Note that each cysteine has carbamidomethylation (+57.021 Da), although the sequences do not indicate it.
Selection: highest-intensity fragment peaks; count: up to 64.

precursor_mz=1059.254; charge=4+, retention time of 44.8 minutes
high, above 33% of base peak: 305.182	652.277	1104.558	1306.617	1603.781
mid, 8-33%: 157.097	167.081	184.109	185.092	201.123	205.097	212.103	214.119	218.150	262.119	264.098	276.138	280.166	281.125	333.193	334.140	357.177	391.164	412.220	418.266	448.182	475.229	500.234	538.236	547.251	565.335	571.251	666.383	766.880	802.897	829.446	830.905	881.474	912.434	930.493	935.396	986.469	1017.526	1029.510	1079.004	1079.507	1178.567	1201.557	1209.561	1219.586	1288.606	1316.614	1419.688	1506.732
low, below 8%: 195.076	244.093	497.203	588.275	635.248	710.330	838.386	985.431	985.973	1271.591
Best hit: M(ox)KDFNPADKIQDLQYFGEFGGVNPSISDSSTYTFLSAK
P(correct): 99%
Alternatives: n/a
Modified residues: oxidation on M1 | Calculated monoisotopic mass: 4232.9889 Da | Protein: Cystathionine gamma-synthase (Fjoh_2131, A5FI08) | Location: 1-38 | Organism: Flavobacterium johnsoniae
Explained peaks: y12 1306.617; y3 305.182; y10 1104.558; b5 652.277; y15 1603.781; b18^2 isotope 1079.507; y6 666.383; y11 1219.586; y7 829.446; y9 1017.526; y8 930.493; y4 418.266; y5 565.335; int(PS) 185.092; b3 391.164; y14 1506.732; b14^2 830.905; y12-H2O 1288.606; int(FGE) 334.140; int(IQD) 357.177; b18^2 1079.004; b21^2 1209.561; y2 218.150; b8 935.396; int(PADK) 412.220; b15^2 912.434; int(FN) 262.119; int(PS-H2O) 167.081; int(GV) 157.097; b16^2 isotope 986.469; int(NP) 212.103; int(VN) 214.119; b4 538.236; int(FG) 205.097; b2 276.138; int(PSISD) 500.234; int(NP-CO) 184.109; b13^2 766.880; y2-NH3 201.123; b16^2 985.973; int(QD) 244.093; b12^2 710.330; b5-CH4SO 588.275; int(YFGE) 497.203; b5-NH3 635.248

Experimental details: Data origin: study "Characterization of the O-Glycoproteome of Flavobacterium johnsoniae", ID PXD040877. The sample derives from Flavobacterium johnsoniae UW101. Recorded for this sample: strain: UW101; extract: SDS-PAGE gel bands, trypsin digest. Protein digestion was performed with trypsin. Source instrument: Orbitrap Fusion Lumos.